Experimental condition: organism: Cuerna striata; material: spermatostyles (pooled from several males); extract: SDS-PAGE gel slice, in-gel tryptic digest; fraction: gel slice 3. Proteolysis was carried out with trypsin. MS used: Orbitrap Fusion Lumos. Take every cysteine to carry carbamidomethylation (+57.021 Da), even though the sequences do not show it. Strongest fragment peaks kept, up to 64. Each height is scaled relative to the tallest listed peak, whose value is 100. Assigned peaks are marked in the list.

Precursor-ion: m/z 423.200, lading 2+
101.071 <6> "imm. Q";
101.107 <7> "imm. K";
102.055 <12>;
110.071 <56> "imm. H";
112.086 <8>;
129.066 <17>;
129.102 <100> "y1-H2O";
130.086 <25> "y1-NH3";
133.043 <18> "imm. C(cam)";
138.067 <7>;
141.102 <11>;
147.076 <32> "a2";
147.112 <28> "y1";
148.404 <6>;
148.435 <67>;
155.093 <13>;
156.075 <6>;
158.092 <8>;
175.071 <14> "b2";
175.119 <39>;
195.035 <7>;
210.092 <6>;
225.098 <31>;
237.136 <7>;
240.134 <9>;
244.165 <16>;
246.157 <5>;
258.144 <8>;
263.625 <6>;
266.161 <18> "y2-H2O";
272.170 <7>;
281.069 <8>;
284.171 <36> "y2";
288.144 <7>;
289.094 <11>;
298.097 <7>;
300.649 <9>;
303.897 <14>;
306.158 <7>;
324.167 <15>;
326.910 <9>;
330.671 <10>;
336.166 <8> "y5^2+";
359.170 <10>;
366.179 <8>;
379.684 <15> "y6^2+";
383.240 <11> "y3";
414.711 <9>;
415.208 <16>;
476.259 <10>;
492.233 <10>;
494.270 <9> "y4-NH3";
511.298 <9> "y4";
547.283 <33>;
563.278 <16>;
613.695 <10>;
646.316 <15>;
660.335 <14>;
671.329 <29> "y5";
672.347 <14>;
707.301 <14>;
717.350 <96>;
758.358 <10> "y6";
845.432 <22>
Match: SSCQVHK
Posterior probability: 99%
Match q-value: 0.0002
Order not shown by the fragments: none